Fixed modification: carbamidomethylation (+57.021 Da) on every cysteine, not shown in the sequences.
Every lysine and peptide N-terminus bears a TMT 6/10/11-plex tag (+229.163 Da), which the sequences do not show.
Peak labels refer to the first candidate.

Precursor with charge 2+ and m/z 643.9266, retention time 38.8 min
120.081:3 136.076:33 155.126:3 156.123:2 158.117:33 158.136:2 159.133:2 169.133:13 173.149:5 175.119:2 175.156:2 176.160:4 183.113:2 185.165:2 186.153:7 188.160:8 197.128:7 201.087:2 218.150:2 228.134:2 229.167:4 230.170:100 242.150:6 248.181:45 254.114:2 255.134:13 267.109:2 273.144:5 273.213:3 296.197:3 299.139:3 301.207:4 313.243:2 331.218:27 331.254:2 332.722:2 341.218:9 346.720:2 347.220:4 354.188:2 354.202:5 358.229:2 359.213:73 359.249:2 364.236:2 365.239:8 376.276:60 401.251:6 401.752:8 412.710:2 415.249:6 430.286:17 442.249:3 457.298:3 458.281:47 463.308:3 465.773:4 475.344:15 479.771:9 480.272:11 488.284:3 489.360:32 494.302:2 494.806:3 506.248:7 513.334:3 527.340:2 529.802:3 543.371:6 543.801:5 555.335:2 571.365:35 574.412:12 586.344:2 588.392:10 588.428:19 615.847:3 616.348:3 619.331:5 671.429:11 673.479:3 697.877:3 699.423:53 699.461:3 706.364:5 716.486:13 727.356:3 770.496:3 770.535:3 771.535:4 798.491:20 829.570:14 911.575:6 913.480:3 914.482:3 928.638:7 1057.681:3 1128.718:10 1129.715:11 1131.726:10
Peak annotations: 228.13 = int(QV) | 230.17 = whole tag | 242.15 = int(LQ) | 331.22 = a(1) | 341.22 = int(VLQ) | 359.21 = b(1) | 359.25 = y(1)-NH3 | 376.28 = y(1) | 430.29 = a(2) | 458.28 = b(2) | 489.36 = y(2) | 543.37 = a(3) | 571.37 = b(3) | 588.43 = y(3) | 671.43 = a(4) | 699.42 = b(4) | 699.46 = y(4)-NH3 | 716.49 = y(4) | 770.50 = a(5) | 798.49 = b(5) | 829.57 = y(5) | 911.58 = b(6) | 928.64 = y(6)
Match: EVLQVLK
Est. probability: 99%
Modified residues: only the fixed ones | Calculated mass: 1285.8375 Da | Matched intensity: 56% | Backbone bonds with an ion: 6 of 6 | From protein: m-AAA protease-interacting protein 1, mitochondrial (Maip1, Q6AY04) | Residues: 174-180 | Protein's organism: Rattus norvegicus | Residues whose order the peaks leave open: none

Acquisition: organism=Rattus norvegicus. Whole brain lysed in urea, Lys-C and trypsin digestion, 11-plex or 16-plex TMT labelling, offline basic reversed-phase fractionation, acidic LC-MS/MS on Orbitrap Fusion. The sample: material: whole brain. Enzymatic digestion was performed using trypsin. Which instrument and fragmentation? Orbitrap Fusion and HCD.